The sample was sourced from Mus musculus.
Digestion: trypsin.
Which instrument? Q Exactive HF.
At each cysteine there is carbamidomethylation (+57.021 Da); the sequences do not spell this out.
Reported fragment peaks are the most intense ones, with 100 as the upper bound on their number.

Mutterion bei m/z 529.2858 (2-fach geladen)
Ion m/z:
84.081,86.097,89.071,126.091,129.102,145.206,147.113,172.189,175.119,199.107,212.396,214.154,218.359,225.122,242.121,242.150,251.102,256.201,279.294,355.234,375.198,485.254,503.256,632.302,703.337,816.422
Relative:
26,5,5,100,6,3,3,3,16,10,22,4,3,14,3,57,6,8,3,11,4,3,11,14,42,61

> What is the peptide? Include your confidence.
AK[Acetyl]LAEQAER [high, 98%]

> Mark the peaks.
L/I immonium = 86.097 | K(ac)-NH3 immonium = 126.091 | y1 = 175.119 | a2 = 214.154 | b2-NH3 = 225.122 | b2 = 242.150 | b3 = 355.234 | y3 = 375.198 | y4 = 503.256 | y5 = 632.302 | y6 = 703.337 | y7 = 816.422